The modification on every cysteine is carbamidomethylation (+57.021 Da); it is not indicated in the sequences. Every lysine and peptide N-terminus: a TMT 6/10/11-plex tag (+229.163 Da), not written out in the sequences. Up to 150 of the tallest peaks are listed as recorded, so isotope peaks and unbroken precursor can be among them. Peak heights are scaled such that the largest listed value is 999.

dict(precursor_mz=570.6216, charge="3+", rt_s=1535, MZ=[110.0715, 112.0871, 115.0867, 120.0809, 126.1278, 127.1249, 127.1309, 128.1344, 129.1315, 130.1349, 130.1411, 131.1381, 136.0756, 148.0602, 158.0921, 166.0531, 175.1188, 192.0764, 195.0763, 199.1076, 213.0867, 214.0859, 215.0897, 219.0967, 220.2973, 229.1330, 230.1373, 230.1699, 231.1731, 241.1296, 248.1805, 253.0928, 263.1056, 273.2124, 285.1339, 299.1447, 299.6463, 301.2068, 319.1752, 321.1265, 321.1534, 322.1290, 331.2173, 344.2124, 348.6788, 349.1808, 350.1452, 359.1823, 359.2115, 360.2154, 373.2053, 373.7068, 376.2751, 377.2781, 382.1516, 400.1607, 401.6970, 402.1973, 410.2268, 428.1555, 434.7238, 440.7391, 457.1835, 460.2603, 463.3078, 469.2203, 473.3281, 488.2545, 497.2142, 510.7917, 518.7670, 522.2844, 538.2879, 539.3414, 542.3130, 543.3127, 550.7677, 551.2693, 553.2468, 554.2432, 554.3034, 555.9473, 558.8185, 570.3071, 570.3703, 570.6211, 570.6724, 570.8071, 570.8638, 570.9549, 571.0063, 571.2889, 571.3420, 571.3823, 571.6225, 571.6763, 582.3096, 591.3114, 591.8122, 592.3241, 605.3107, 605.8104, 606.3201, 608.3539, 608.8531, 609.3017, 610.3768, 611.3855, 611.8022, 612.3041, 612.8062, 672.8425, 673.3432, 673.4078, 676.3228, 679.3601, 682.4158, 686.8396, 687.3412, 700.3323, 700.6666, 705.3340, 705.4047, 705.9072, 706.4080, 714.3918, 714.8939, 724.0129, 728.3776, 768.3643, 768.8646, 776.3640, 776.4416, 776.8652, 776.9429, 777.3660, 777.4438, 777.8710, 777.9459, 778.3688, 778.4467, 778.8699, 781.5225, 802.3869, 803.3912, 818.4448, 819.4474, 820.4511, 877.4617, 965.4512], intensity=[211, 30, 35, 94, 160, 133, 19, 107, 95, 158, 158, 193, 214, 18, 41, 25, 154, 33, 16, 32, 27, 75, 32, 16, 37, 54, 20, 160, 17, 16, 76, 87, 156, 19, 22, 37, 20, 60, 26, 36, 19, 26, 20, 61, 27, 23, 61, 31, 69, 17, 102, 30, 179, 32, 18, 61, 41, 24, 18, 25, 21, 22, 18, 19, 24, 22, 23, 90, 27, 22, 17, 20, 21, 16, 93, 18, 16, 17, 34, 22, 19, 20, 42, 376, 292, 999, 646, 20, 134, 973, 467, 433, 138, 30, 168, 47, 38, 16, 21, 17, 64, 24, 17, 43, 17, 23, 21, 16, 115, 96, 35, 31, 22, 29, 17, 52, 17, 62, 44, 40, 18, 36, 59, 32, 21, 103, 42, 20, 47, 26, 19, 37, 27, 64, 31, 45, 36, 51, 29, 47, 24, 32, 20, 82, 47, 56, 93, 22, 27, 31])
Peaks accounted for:
m/z 570.62: precursor^3
m/z 136.08: imm(Y)
m/z 131.14: tag reporter
m/z 126.13: tag reporter
m/z 230.17: cleaved tag
m/z 130.13: tag reporter
m/z 130.14: tag reporter
m/z 175.12: y1
m/z 127.12: tag reporter
m/z 611.80: y9^2
m/z 128.13: tag reporter
m/z 373.21: b4^2
m/z 612.30: y9^2 iso1
m/z 129.13: tag reporter
m/z 120.08: imm(F)
m/z 488.25: b2
m/z 802.39: y6
m/z 359.21: b1
m/z 605.31: b8^2
m/z 686.84: b9^2
m/z 728.38: b4-17
m/z 803.39: y6 iso1
m/z 687.34: b9^2 iso1
m/z 401.70: y6^2
m/z 158.09: y1-17
m/z 705.33: y5
m/z 612.81: y9^2 iso2
m/z 965.45: y7
m/z 112.09: imm(R-17)
m/z 373.71: b4^2 iso1
m/z 768.36: b10^2
m/z 605.81: b8^2 iso1
m/z 402.20: y6^2 iso1
m/z 331.22: a1
m/z 768.86: b10^2 iso1
m/z 460.26: a2
m/z 127.13: tag reporter
m/z 321.15: y2-17
m/z 360.22: b1 iso1
m/z 231.17: cleaved tag iso1
m/z 676.32: y10^2
Shortlist:
1. EETRYPGFYYR (confidence 0.99)
PTMs: only the fixed ones | Formula: C77[13C]4H113N18[15N]O22 | Error: +1.0 ppm | Share of listed intensity explained: 35% | Observed mass: 1708.843 Da

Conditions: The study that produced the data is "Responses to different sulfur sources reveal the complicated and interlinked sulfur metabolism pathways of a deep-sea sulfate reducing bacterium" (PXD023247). Organism(s): Oceanidesulfovibrio marinus. Experimental condition: run type: fraction series; strain: CS1; material: cells. The digestion used trypsin. Acquisition details: instrument Q Exactive Plus, fragmentation HCD.